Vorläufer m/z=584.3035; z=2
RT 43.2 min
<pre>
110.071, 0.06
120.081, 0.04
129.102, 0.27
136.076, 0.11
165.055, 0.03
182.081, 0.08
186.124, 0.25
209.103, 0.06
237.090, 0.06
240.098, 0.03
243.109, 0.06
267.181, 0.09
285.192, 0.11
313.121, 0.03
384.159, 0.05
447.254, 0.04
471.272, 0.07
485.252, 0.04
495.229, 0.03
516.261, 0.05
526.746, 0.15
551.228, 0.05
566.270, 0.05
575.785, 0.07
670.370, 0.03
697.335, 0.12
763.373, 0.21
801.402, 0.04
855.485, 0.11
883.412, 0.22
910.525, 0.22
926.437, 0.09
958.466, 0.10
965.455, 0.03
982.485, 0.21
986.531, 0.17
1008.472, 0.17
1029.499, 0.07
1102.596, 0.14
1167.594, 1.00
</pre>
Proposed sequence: GKVWKQQMY
Probability correct: 0.99
PTMs: none
Calculated monoisotopic mass: 1166.5906 Da
Precursor error: +1.5 ppm
Share of listed intensity explained: 58%
Bonds covered: 5 of 8
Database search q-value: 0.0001
Protein: RNA-binding motif, single-stranded-interacting protein 1 (RBMS1, P29558)
Species: Homo sapiens
Precursor neutral mass: 1166.592 Da
Order not fixed by the main ion series: G1-K2, K5-Q7
Ion assignments:
<pre>
110.071, 0.06 n/a
120.081, 0.04 n/a
129.102, 0.27 n/a
136.076, 0.11 imm Y
165.055, 0.03 n/a
182.081, 0.08 y1
186.124, 0.25 b2
209.103, 0.06 n/a
237.090, 0.06 n/a
240.098, 0.03 n/a
243.109, 0.06 n/a
267.181, 0.09 b3-H2O
285.192, 0.11 b3
313.121, 0.03 y2
384.159, 0.05 n/a
447.254, 0.04 n/a
471.272, 0.07 b4
485.252, 0.04 b8-NH3++
495.229, 0.03 n/a
516.261, 0.05 KQQM internal
526.746, 0.15 n/a
551.228, 0.05 y4-H2O
566.270, 0.05 n/a
575.785, 0.07 parent-NH3++
670.370, 0.03 n/a
697.335, 0.12 y5
763.373, 0.21 n/a
801.402, 0.04 n/a
855.485, 0.11 b7
883.412, 0.22 y6
910.525, 0.22 n/a
926.437, 0.09 n/a
958.466, 0.10 n/a
965.455, 0.03 y7-NH3
982.485, 0.21 y7
986.531, 0.17 b8
1008.472, 0.17 n/a
1029.499, 0.07 n/a
1102.596, 0.14 n/a
1167.594, 1.00 parent
</pre>

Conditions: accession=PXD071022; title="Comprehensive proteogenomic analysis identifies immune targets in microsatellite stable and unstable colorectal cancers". Derived from Homo sapiens. Experimental condition: material: primary tumor tissue (colon); clinical group: colorectal adenocarcinoma; extract: HLA class I peptides (W6/32 immunoprecipitation). The peptides were analyzed without enzymatic digestion. MS/MS acquired on Orbitrap Ascend.